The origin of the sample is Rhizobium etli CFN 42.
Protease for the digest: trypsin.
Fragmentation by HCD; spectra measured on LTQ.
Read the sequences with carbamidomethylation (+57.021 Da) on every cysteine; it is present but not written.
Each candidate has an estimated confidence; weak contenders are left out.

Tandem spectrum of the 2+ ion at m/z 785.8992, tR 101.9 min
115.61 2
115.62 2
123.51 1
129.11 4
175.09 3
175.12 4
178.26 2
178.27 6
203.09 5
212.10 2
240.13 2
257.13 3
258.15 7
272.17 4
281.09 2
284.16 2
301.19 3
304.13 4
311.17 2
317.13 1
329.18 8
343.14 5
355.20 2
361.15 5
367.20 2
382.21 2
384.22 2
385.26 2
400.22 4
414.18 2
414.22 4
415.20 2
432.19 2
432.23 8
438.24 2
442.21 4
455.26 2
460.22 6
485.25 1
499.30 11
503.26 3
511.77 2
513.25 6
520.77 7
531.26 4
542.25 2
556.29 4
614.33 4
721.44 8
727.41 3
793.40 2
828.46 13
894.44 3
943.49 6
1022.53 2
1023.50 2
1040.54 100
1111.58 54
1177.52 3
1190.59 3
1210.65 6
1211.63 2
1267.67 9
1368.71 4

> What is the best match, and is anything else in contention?
1) MATGVAPDTLDVQPR	99%

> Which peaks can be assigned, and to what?
175.09,a2
175.12,y1
203.09,b2
240.13,TGV-H2O internal
258.15,TGV internal
272.17,y2
304.13,b3
329.18,ATGV internal
343.14,b4-H2O
361.15,b4
432.23,a5
442.21,b5-H2O
460.22,b5
499.30,y4
503.26,a6
511.77,y9-H2O²⁺
513.25,b6-H2O
520.77,y9²⁺
531.26,b6
542.25,PDTLD internal
556.29,y10²⁺
614.33,y5
727.41,y6
828.46,y7
943.49,y8
1022.53,y9-H2O
1040.54,y9
1111.58,y10
1210.65,y11
1267.67,y12
1368.71,y13

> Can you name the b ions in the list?
b2, b3, b4, b5 and b6.

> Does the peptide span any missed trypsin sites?
No site was missed.

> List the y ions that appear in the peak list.
y1, y2, y4, y5, y6, y7, y8, y9, y10, y11, y12 and y13.